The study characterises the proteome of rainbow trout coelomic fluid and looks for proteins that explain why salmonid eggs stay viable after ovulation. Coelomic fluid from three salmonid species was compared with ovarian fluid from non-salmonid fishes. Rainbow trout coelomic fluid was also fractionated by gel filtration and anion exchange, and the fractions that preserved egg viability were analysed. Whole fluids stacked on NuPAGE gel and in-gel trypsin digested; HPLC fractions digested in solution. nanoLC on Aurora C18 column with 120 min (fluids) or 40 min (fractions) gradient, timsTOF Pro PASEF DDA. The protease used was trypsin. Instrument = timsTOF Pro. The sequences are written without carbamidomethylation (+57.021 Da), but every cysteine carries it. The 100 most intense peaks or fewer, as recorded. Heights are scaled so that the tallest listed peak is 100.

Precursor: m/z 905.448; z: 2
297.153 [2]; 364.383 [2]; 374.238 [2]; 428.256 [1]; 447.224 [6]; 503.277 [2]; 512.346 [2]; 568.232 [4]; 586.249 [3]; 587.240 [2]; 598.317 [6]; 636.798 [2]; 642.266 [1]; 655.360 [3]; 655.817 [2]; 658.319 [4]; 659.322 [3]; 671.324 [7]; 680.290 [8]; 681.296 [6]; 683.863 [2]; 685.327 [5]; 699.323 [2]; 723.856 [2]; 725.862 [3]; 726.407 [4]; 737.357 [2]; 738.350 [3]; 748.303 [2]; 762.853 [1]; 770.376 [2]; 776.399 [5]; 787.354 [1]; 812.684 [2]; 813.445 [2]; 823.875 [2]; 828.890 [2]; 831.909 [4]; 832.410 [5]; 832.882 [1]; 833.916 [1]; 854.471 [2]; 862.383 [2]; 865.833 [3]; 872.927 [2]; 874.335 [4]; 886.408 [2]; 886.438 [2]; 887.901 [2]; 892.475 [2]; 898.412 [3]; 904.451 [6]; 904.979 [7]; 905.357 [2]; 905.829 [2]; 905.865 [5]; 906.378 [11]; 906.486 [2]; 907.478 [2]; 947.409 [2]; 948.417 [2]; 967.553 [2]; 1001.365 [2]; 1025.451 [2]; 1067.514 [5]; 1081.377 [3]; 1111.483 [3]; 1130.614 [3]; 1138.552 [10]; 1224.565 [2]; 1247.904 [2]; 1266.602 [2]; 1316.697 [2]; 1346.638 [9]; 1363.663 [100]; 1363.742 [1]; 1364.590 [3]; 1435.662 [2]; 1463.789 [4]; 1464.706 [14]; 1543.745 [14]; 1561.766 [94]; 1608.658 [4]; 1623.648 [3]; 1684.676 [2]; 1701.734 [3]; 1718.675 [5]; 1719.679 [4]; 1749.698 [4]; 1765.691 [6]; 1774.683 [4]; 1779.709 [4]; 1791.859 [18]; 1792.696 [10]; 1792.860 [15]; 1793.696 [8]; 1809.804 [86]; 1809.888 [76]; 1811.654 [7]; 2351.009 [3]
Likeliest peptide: FTPTPQAYQCLELNK
Probability: 0.99
Modified residues: only the fixed ones
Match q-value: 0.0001
Precursor neutral mass: 1808.881 Da
Residues whose order the peaks leave open: Y8-Q9, C10-L11, L13-K15
Peaks accounted for: internal PQA at 297.153, y3 at 374.238, b4 at 447.224, y4 at 503.277, internal PTPQAY at 658.319, internal PTPQAY isotope at 659.322, y12-H2O 2+ at 723.856, internal PQAYQC at 748.303, y6 at 776.399, y14 2+ at 831.909, y14 2+ isotope at 832.410, y7-H2O at 886.438, y8 at 1067.514, y9 at 1138.552, y10 at 1266.602, y11-NH3 at 1346.638, y11 at 1363.663, y12 at 1464.706, y13-H2O at 1543.745, y13 at 1561.766, precursor at 1809.888